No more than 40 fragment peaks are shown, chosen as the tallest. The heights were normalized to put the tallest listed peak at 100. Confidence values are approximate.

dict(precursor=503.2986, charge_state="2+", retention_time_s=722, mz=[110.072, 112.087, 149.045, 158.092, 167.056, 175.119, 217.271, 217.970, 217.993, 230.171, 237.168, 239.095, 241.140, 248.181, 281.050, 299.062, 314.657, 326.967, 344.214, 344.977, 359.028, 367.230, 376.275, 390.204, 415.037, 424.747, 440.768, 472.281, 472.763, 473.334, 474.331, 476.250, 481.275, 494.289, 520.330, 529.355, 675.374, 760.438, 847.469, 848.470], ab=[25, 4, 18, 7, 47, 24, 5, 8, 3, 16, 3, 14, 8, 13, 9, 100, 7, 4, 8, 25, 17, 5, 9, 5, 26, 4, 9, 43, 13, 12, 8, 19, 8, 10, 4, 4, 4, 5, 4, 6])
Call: [TMT6plex]-TVVSGSAR
Probability correct: 0.90
Mods: a TMT 6/10/11-plex tag on the N-terminus; Formula: C39[13C]4H77N12[15N]O14; Matched intensity: 14%; Residues the ladder does not order: G5-S6
Annotated peaks:
| m/z | ion |
|---|---|
| 175.119 | y1+ |
| 230.171 | tag ion |
| 494.289 | parent-H2O++ |
| 158.092 | y1-NH3+ |
| 390.204 | y4+ |
| 760.438 | b6+ |
| 112.087 | imm(R-NH3) |
| 529.355 | b3+ |
| 675.374 | y7+ |

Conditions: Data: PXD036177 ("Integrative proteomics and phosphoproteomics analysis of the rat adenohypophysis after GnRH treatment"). The origin of the sample is Rattus norvegicus. Experimental condition: material: adenohypophysis; multiplexed conditions: negative control and GnRH (gonadorelin) treated. Peptides were produced with trypsin as the protease. How were the spectra acquired? On Q Exactive HF, using HCD.